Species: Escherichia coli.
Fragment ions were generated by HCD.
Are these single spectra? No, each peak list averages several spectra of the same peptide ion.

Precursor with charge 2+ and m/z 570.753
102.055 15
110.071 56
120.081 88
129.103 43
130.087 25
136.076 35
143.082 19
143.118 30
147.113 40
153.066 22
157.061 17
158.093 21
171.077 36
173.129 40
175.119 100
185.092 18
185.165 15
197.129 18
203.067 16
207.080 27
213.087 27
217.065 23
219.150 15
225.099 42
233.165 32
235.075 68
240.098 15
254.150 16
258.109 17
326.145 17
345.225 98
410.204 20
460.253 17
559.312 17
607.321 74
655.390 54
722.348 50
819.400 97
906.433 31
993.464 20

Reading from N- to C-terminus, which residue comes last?
Arginine [R].

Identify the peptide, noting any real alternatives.
M[Oxidation]SSPDFDGLR 0.99

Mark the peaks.
120.081 imm F
158.093 y1-17
171.077 b2-64
175.119 y1
185.092 int. SP
207.080 a2
213.087 int. PD
217.065 b2-18
235.075 b2
258.109 b3-64
345.225 y3
410.204 y7(2+)
460.253 y4
607.321 y5
722.348 y6
819.400 y7
906.433 y8
993.464 y9

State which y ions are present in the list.
y1, y3, y4, y5, y6, y7, y8 and y9.

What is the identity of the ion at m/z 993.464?
m/z 993.464 is identified as y9, representing the last 9 residues (SSPDFDGLR), charge 1+.

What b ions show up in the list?
b2.